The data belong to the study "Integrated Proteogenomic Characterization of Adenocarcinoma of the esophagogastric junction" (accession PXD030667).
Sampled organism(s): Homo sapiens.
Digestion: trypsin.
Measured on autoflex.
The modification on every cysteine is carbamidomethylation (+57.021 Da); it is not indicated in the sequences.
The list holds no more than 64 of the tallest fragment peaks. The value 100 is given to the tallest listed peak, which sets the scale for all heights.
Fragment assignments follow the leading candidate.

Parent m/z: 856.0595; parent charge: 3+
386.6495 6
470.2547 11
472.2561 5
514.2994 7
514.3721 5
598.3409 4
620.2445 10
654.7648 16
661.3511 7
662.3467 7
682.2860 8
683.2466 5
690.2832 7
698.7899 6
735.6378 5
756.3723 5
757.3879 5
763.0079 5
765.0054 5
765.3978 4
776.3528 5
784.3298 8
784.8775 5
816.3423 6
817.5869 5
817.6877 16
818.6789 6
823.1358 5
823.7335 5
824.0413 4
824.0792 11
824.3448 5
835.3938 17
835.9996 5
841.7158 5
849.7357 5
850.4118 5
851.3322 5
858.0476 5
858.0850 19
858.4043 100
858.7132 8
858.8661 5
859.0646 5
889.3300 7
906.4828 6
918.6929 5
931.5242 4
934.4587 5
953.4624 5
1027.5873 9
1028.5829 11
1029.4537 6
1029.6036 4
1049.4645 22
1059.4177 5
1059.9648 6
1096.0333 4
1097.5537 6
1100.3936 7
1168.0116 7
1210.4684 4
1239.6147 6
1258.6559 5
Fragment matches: y4 470.2547, y9^2 514.2994, b11^2 654.7648, b5 683.2466, b12^2 690.2832, y14^2 765.3978, y9 1027.5873, y9 M+1 1028.5829, y11 1258.6559
Best match: RT[+79.9663]PTM[+15.9949]PQEEAAACPPHILPPEK
Match confidence: 65%
Runners-up: RTPT[+79.9663]M[+15.9949]PQEEAAACPPHILPPEK, 25%
Source protein: Cyclin-dependent kinase 12 (CDK12, Q9NYV4) | Observed mass: 2565.157 Da